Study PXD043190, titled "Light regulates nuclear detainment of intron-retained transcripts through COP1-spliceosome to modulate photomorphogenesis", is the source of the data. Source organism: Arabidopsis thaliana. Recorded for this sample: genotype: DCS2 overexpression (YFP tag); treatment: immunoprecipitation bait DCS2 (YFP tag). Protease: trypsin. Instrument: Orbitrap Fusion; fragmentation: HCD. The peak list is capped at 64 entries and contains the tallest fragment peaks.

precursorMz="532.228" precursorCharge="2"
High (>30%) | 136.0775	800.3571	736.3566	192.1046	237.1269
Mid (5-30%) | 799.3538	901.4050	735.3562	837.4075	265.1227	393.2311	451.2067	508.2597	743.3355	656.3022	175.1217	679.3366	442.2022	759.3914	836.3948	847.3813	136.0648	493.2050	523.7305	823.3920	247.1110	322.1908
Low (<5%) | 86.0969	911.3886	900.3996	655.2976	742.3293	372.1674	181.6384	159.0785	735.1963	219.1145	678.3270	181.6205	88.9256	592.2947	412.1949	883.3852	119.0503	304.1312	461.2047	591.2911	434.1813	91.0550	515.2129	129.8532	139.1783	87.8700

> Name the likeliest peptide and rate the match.
YTGSM(+15.99)DAFR
How sure: very strong
Could also be: nothing close

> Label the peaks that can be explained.
  136.0775 Imm-Y
  237.1269 a2
  799.3538 y7
  735.3562 y7-CH4SO
  265.1227 b2
  393.2311 y3
  508.2597 y4
  175.1217 y1
  247.1110 b2-H2O
  322.1908 y2
  900.3996 y8
  655.2976 y5
  742.3293 y6
  678.3270 y6-CH4SO
  304.1312 b3-H2O

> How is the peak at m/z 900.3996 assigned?
At m/z 900.3996: y8, corresponding to the last 8 residues (TGSMDAFR), charge 1+.